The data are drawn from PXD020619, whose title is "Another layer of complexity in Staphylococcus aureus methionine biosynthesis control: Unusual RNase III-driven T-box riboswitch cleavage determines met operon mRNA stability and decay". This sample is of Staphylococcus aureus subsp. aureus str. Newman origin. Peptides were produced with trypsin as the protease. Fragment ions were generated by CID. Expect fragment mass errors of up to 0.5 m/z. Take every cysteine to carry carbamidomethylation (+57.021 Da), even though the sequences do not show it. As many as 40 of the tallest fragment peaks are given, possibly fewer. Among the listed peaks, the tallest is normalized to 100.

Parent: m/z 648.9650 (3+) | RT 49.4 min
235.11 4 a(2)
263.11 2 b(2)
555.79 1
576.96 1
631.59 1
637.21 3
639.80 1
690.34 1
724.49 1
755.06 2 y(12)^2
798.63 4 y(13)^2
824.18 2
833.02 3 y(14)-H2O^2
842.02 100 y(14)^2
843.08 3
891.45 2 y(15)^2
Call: YVSSEQVSEEEINHER[Label:13C(6)15N(4)]
Estimated confidence: 90%
Monoisotopic mass: 1943.8736 Da | Precursor error: -0.2 ppm | Bond coverage: 4 of 15 | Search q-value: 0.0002 | From protein: Elongation factor Ts (tsf, A6QGF7) | Organism: Staphylococcus aureus | Order taken from the database: E5-R16